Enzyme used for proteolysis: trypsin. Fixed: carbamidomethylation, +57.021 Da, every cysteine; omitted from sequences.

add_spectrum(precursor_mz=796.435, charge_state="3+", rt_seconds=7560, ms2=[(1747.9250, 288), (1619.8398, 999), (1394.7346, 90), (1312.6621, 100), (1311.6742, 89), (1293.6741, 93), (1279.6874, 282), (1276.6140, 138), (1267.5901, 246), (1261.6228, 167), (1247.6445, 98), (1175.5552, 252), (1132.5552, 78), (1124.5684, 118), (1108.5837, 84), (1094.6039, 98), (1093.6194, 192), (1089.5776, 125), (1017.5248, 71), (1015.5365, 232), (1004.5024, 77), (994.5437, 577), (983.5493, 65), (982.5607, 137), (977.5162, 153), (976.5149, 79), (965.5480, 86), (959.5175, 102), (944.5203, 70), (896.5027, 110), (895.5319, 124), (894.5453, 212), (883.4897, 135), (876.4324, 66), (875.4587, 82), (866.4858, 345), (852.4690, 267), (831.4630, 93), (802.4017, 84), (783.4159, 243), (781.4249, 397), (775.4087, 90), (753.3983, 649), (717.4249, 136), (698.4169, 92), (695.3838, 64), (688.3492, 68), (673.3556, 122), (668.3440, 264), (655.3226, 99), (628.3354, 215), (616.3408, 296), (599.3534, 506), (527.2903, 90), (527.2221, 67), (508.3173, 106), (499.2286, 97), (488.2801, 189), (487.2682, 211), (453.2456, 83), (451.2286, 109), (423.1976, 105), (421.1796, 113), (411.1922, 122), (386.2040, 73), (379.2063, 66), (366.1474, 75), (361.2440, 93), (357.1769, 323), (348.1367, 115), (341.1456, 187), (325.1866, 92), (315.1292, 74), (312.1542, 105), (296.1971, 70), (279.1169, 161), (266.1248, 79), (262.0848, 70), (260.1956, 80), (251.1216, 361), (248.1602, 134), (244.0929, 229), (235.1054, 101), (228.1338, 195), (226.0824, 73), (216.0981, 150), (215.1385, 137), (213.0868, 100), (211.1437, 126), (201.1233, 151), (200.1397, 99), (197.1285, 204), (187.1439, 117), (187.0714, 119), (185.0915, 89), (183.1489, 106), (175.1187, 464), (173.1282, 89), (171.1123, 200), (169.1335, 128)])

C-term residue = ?
Arginine, i.e. R.

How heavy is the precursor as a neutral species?
The value is 2386.283 Da, the product of (m/z − 1.00728) and 3.

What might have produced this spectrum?
AVLNEIKPGADWVQLHQLAER (prob. 99%)

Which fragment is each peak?
y14: 1619.8398
y6: 753.3983
y8: 994.5437
y1: 175.1187
y7: 866.4858
int(LNE): 357.1769
y5: 616.3408
y15: 1747.9250
y10: 1279.6874
int(GAD): 244.0929
b2: 171.1123
y9: 1093.6194
y4: 488.2801
int(PGAD): 341.1456
y8-NH3: 977.5162
b5: 527.2903
y11: 1394.7346
b11: 1108.5837
int(PGADW): 527.2221
int(QLH): 379.2063

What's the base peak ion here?
The m/z 1619.8398 peak is y14, meaning the last 14 residues (PGADWVQLHQLAER), charge 1+.